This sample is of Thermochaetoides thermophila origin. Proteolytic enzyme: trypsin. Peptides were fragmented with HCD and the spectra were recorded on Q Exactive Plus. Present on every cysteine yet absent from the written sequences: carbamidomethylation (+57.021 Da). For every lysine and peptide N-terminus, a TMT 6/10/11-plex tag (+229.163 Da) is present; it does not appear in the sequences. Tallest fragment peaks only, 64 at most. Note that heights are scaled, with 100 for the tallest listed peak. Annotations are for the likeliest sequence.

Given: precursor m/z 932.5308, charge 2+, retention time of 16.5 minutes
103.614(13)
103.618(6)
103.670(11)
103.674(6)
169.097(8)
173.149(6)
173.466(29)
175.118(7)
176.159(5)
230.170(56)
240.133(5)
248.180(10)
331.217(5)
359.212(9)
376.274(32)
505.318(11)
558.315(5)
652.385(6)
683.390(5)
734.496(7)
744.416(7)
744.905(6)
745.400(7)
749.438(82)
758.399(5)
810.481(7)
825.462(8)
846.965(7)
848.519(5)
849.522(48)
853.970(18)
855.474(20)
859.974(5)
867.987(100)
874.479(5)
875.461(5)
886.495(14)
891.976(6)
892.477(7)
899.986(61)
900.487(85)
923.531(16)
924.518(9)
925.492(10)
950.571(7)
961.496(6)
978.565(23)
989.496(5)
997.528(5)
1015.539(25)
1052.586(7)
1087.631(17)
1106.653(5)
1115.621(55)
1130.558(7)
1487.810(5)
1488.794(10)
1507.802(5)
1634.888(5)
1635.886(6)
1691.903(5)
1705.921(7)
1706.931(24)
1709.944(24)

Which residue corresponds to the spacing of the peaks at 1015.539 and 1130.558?
With a residue mass of 115.027, aspartate (D) matches the gap of 115.019.

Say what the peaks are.
230.170 -> intact tag, 376.274 -> y1, 505.318 -> y2, 558.315 -> b5 2+, 652.385 -> y3, 734.496 -> b2, 744.416 -> y8 2+, 749.438 -> y4, 849.522 -> b3, 886.495 -> y5, 923.531 -> precursor-H2O 2+, 950.571 -> a4, 978.565 -> b4, 997.528 -> y6-H2O, 1015.539 -> y6, 1087.631 -> a5, 1115.621 -> b5, 1130.558 -> y7, 1487.810 -> y8, 1488.794 -> b8

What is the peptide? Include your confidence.
FKDEHPFEK (prob. 0.99)